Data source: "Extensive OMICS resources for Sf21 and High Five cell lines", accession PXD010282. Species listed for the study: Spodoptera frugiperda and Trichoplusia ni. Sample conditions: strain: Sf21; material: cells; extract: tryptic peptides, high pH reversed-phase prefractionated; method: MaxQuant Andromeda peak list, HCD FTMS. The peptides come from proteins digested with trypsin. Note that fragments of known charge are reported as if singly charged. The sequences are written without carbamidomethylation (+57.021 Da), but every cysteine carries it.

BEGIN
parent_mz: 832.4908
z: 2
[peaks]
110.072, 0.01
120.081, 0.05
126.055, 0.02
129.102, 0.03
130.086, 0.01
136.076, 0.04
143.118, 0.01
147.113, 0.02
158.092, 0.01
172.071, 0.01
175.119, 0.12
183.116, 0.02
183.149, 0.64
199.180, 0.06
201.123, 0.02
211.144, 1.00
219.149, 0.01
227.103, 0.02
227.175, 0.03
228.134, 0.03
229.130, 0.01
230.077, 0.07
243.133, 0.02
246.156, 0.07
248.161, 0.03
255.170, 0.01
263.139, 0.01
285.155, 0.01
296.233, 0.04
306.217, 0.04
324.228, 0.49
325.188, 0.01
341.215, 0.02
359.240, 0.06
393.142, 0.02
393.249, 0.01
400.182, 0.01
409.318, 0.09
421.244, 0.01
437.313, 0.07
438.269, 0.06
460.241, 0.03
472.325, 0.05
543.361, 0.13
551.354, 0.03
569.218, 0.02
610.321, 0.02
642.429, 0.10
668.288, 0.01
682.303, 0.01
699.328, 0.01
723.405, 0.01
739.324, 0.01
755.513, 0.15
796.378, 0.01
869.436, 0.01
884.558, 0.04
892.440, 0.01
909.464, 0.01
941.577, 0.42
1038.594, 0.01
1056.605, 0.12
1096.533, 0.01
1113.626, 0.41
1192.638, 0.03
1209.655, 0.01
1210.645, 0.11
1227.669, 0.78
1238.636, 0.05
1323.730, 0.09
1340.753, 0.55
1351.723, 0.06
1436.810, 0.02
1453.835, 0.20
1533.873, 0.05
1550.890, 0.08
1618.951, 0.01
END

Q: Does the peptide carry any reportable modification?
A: No, there is none to report.

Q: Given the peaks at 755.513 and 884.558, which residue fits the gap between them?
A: Measured gap 129.045 versus residue mass 129.043: a match to glutamate (E).

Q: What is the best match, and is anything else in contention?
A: LPIINGDGELVALIAR
Estimated probability: 99%

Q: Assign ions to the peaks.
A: 158.09: y1-NH3, 172.07: internal-NG, 175.12: y1, 183.15: a2, 199.18: internal-II-CO, 211.14: b2, 227.18: internal-II, 228.13: internal-IN, 229.13: y2-NH3, 230.08: internal-GDG, 243.13: internal-EL, 246.16: y2, 285.16: internal-ING, 296.23: a3, 306.22: b3-H2O, 324.23: b3, 359.24: y3, 400.18: internal-INGD, 409.32: a4, 437.31: b4, 438.27: internal-PIIN, 472.33: y4, 543.36: y5, 551.35: b5, 610.32: internal-PIINGD, 642.43: y6, 723.41: b7, 755.51: y7, 884.56: y8, 892.44: b9-NH3, 909.46: b9, 941.58: y9, 1038.59: y10-H2O, 1056.61: y10, 1113.63: y11, 1209.66: y12-H2O, 1210.65: y12-NH3, 1227.67: y12, 1323.73: y13-NH3, 1340.75: y13, 1436.81: y14-NH3, 1453.84: y14, 1533.87: y15-NH3, 1550.89: y15

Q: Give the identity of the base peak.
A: Ion: b2. m/z: 211.144. Corresponds to the first 2 residues (LP), charge 1+.